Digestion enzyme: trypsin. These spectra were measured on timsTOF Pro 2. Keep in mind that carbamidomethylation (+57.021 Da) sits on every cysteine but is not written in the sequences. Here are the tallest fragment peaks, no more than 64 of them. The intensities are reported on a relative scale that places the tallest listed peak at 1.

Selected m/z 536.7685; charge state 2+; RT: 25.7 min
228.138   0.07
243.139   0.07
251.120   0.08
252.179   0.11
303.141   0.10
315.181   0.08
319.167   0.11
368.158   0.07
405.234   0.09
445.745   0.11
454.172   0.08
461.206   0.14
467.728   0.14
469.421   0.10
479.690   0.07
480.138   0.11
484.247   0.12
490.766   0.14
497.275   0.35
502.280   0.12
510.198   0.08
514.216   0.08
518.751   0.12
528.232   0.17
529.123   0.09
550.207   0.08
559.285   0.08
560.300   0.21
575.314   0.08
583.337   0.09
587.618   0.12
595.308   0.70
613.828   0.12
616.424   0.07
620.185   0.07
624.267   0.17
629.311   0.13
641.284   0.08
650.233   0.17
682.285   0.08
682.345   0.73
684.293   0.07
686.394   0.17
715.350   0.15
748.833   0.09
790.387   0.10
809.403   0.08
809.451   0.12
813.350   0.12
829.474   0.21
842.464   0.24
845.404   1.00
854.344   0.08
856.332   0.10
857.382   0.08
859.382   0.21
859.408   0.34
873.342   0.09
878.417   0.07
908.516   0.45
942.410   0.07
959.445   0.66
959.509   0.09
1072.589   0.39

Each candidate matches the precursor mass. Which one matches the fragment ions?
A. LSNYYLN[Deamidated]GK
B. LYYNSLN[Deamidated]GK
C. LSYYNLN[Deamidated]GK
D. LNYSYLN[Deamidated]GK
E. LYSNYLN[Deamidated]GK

D fits best. Matches (b and y ions) = 4 for A, 3 for B, 3 for C, 7 for D and 4 for E.

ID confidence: 90%
Annotation:
845.404 y7
682.345 y6
595.308 y5
959.445 y8
624.267 b5-NH3
461.206 b4-NH3
319.167 y3
641.284 b5
228.138 b2
942.410 y8-NH3